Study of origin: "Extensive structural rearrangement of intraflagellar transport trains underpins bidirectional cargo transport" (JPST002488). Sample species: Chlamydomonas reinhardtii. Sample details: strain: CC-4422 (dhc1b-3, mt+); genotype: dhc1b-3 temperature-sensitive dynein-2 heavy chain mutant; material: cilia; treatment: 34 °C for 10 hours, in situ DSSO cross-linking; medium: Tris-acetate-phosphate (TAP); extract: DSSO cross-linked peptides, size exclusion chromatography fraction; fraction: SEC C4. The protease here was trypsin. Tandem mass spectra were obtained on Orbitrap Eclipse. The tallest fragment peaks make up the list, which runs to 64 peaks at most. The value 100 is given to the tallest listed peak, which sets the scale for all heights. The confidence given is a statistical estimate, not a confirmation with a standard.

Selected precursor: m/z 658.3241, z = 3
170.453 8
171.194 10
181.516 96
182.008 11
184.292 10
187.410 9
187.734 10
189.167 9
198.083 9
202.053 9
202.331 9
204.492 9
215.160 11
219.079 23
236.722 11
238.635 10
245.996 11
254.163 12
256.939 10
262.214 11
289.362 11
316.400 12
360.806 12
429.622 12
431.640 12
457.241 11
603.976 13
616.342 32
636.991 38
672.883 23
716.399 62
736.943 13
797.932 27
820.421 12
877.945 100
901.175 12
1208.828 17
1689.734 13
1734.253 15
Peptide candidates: {"AM(+15.99)C(+57.02)YSLLARPVSSSSATR": "90%"}
Mods: oxidation on M2 and carbamidomethylation on C3 | Chemical formula: C81H137N25O28S2 | Monoisotopic mass: 1971.9506 Da | Precursor error: -0.1 ppm | Cleavages seen: 5 of 17 | Protein match: Central apparatus associated protein C1a-86 (CHLRE_02g112100v5, Q45QX3) | Location: 548-565 | Organism: Chlamydomonas reinhardtii | Precursor neutral mass: 1971.950 Da | Stretches of unproven order: A1-M2, L7-R18
Ion assignments: b2 (219.079); y12++ (616.342); p-CH4SO+++ (636.991); y13++ (672.883); y14++ (716.399); y15++ (797.932); y16++ (877.945)